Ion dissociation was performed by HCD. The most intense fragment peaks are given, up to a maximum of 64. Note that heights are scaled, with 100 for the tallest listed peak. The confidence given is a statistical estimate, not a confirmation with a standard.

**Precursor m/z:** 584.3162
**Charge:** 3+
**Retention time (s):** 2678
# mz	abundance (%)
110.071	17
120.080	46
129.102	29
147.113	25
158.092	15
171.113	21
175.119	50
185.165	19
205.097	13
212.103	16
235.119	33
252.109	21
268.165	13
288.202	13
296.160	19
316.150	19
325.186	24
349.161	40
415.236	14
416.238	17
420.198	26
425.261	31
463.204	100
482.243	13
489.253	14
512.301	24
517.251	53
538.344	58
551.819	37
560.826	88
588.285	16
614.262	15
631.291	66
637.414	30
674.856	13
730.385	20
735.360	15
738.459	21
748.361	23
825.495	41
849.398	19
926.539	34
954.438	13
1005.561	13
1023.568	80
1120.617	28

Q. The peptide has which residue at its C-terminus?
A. That is arginine (R).

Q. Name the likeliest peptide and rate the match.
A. [Carbamyl]-APHNPAPPTSTVIHIR
Match probability: 99%

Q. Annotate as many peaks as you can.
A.
mz,ion
110.071,imm. H
158.092,y(1)-NH3
175.119,y(1)
212.103,b(2)
235.119,internal PH
252.109,internal HN
288.202,y(2)
296.160,internal PPT
316.150,b(6)^2
349.161,b(3)
420.198,internal HNPA
425.261,y(3)
463.204,b(4)
512.301,y(9)^2
517.251,internal PHNPA
538.344,y(4)
551.819,y(10)-H2O^2
560.826,y(10)^2
614.262,b(6)-NH3
631.291,b(6)
637.414,y(5)
738.459,y(6)
825.495,y(7)
926.539,y(8)

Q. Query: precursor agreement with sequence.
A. The error is -0.4 ppm relative to the theoretical m/z of 584.3164.